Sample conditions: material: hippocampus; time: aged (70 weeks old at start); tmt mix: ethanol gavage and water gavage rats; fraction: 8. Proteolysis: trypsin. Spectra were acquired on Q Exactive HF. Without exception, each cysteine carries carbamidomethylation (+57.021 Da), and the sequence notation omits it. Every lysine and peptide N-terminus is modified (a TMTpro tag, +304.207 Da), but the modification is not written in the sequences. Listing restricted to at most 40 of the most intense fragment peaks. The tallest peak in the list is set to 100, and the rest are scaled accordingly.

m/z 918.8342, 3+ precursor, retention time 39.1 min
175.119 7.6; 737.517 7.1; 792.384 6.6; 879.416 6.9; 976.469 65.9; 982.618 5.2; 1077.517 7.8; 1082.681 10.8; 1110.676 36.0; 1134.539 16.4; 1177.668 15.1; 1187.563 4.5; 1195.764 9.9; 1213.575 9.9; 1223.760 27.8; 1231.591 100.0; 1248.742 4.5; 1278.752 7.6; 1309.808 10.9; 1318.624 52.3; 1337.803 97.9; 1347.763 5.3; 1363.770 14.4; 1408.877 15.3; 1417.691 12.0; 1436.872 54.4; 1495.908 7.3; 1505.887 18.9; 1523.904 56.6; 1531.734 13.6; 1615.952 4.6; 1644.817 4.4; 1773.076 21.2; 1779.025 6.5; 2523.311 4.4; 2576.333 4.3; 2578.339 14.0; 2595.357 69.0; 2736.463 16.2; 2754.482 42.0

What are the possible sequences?
KSTGQLNVSPGTPSGSTATAER
Probability correct: 99%

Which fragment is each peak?
175.12 = y1, 737.52 = b1, 792.38 = y8, 879.42 = y9, 976.47 = y10, 982.62 = b4, 1077.52 = y11, 1082.68 = a5, 1110.68 = b5, 1134.54 = y12, 1195.76 = a6, 1213.58 = y13-H2O, 1223.76 = b6, 1231.59 = y13, 1309.81 = a7, 1318.62 = y14, 1337.80 = b7, 1408.88 = a8, 1417.69 = y15, 1436.87 = b8, 1495.91 = a9, 1505.89 = b9-H2O, 1523.90 = b9, 1531.73 = y16, 1644.82 = y17, 1779.03 = b12, 2754.48 = p

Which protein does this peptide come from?
FRY microtubule binding protein (Fry, A0A096MKB4), residues 1998 to 2019; number of other genes with the same peptide: 1.

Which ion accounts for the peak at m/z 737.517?
m/z 737.517: b1, the first residue (K), charge 1+.

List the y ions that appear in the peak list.
y1, y8, y9, y10, y11, y12, y13, y14, y15, y16 and y17.

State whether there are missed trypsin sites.
It contains 1, located after K1.